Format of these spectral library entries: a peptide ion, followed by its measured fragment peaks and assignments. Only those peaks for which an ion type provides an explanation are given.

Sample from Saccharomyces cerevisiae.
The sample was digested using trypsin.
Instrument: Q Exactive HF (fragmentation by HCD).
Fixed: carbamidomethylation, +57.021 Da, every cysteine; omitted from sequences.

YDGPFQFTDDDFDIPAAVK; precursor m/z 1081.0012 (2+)
{120.0810, 13} [imm(F)] {129.1023, 9} [y1-H2O] {136.0757, 16} [imm(Y)] {147.1124, 9} [y1]
{155.0817, 9} [internal GP] {169.0970, 9} [internal PA] {240.1349, 13} [internal PAA] {246.1814, 10} [y2]
{282.1810, 6} [internal IPA] {302.1502, 8} [internal GPF] {317.2181, 7} [y3] {339.2042, 13} [internal PAAV]
{373.1876, 10} [internal PFQ] {417.1773, 6} [internal DGPF] {430.2083, 8} [internal GPFQ] {485.3088, 100} [y5]
{598.3926, 18} [y6] {860.4865, 7} [y8] {975.5213, 9} [y9] {1090.5371, 9} [y10]
{1205.5686, 15} [y11] {1306.6184, 37} [y12] {1453.6880, 34} [y13] {1564.7029, 10} [y14-NH3]
Match probability: 0.90

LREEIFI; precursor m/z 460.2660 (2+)
{120.0810, 100} [imm(F)] {132.1021, 35} [y1] {253.1654, 4} [b2-NH3] {264.6425, 2} [b4^2]
{270.1934, 3} [b2] {279.1704, 15} [y2] {399.2341, 3} [b3] {500.2832, 9} [a4]
{511.2506, 3} [b4-NH3] {528.2779, 65} [b4] {613.3680, 16} [a5] {641.3618, 52} [b5]
{760.4355, 29} [a6] {788.4303, 24} [b6]
Match probability: 0.95

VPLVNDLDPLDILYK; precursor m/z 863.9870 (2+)
{129.1025, 24} [y1-H2O] {130.0864, 12} [y1-NH3] {136.0759, 31} [imm(Y)] {147.1129, 32} [y1]
{169.1336, 44} [a2] {183.1493, 56} [internal PL-CO] {197.1286, 92} [b2] {211.1442, 81} [internal PL]
{310.1756, 52} [y2] {310.2130, 100} [b3] {326.1710, 50} [internal LDP] {381.2865, 24} [a4]
{409.2809, 22} [b4] {423.2594, 29} [y3] {439.2552, 20} [internal LDPL] {441.1999, 14} [internal DLDP]
{536.3458, 28} [y4] {539.2825, 16} [internal PLVND] {552.3414, 14} [internal PLDIL] {651.3738, 13} [y5]
{814.4512, 23} [y14^2] {861.5078, 81} [y7] {866.4630, 36} [b8] {976.5356, 21} [y8]
{1089.6169, 17} [y9] {1191.6309, 18} [b11] {1204.6478, 13} [y10] {1318.6934, 35} [y11]
{1417.7616, 17} [y12]
Match probability: 0.99